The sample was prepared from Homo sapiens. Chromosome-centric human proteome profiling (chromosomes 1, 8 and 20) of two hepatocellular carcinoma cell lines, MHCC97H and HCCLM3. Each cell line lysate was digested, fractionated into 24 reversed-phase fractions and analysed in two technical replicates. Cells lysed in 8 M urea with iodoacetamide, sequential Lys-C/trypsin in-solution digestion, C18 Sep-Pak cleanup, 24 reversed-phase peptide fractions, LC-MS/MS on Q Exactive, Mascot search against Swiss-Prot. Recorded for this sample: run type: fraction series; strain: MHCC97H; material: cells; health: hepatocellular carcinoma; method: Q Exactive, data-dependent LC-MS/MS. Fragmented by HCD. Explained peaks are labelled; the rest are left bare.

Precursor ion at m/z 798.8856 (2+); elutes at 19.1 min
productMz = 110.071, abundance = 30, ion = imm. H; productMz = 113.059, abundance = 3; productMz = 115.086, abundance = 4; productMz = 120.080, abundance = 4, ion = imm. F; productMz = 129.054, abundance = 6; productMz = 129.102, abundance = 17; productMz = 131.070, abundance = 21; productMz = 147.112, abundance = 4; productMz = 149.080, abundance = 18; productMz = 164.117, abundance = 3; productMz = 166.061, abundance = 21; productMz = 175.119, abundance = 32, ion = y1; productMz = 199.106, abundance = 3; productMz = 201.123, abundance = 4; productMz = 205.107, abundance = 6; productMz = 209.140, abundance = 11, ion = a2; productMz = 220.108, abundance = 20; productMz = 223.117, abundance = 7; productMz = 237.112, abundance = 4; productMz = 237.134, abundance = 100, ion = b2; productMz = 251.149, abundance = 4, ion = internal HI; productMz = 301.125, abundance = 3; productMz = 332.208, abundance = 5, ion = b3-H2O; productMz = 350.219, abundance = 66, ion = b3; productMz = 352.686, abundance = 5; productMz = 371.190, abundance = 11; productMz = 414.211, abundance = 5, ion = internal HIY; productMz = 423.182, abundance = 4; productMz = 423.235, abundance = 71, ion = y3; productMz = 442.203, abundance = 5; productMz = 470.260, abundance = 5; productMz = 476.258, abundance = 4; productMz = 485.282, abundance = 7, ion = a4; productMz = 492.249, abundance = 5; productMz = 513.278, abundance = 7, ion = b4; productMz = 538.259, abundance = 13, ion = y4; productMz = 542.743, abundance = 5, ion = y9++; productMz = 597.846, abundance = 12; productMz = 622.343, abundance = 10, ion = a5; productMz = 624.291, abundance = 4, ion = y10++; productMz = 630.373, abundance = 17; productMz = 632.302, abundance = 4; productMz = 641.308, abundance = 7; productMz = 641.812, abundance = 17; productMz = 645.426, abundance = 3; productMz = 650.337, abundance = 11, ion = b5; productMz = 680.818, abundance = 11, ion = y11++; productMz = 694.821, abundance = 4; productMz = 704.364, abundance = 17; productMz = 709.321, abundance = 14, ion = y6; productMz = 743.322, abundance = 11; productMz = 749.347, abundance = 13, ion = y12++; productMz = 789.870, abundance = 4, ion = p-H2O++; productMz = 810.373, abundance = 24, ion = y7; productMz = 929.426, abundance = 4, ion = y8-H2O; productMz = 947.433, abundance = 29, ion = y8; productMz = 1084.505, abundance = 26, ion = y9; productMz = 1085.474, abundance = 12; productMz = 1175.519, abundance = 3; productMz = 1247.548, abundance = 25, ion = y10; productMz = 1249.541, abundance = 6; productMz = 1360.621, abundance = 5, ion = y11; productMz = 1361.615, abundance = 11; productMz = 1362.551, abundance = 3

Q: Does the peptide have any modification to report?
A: Yes, the peptide bears deamidation on N10.

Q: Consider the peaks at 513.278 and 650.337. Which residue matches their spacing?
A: It works out to 137.059, which fits histidine (H) (residue mass 137.059).

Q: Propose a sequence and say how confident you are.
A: VHIYHHTGNN[Deamidated]TFR
Probability: 99%

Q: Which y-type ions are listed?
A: y1, y3, y4, y6, y7, y8, y9, y10, y11 and y12.

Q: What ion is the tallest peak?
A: m/z 237.134: b2, the first 2 residues (VH), charge 1+.